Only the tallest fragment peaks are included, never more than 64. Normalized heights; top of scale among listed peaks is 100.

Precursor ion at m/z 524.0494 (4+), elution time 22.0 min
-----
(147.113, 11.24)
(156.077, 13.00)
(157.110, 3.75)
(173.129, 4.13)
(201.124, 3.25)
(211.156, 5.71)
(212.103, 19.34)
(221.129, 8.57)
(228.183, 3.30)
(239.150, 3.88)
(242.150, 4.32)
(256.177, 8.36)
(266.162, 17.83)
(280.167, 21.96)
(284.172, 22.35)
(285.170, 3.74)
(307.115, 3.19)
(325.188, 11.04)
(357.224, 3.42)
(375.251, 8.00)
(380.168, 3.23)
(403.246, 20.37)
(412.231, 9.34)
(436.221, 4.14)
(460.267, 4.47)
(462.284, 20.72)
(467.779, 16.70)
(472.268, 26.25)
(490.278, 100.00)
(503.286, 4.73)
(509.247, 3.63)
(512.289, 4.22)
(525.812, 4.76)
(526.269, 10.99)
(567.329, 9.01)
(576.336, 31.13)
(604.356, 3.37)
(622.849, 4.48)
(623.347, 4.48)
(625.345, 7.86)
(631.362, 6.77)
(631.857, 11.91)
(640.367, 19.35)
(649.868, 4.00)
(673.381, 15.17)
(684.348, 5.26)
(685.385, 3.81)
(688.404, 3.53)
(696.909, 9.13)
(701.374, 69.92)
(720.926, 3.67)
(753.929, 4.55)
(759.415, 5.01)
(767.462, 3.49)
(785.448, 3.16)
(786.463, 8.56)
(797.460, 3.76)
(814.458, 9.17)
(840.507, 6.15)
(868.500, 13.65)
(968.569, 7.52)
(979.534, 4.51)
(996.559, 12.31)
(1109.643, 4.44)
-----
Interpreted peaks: y1 147.11; TV-CO internal 173.13; TV internal 201.12; PN internal 212.10; a2 228.18; b2-NH3 239.15; LQ internal 242.15; b2 256.18; y2-H2O 266.16; y2 284.17; PNL internal 325.19; TVR internal 357.22; a3 375.25; NGAH internal 380.17; b3 403.25; y4 412.23; a4 462.28; b4-H2O 472.27; b4 490.28; y5-NH3 509.25; y10²⁺ 525.81; y5 526.27; y11-H2O²⁺ 567.33; y11²⁺ 576.34; y6 625.35; y12-H2O²⁺ 631.36; y12-NH3²⁺ 631.86; y12²⁺ 640.37; b11²⁺ 649.87; a6 673.38; b6-NH3 684.35; b12²⁺ 685.39; y13²⁺ 696.91; b6 701.37; y14²⁺ 753.93; a7 786.46; b7 814.46
Best candidate: RVFSPNLQTVRAVVNGAHK (confidence 99%)
PTMs: none | Chemical formula: C92H153N31O25 | Theoretical neutral mass: 2092.1654 Da | Error: +1.5 ppm | Matched intensity: 75% | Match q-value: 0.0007 | Source protein: Large ribosomal subunit protein bL28 (rpmB, A0A0K2GBJ7) | Measured neutral mass: 2092.168 Da | Order not fixed by the main ion series: R1-V2, V10-R11, G16-A17

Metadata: Source species: Nitrospira moscoviensis. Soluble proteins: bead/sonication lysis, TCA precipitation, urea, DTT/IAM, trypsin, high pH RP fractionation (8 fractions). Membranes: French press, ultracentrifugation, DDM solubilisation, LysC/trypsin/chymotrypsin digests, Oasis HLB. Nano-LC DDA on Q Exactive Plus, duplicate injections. The sample: strain: M-1; genome: NZ_CP011801.1; material: cells; medium: NOB mineral salts medium with nitrite; setting: membrane bioreactor, steady state; extract: membrane protein fraction (DDM solubilised). Digestion enzyme: trypsin.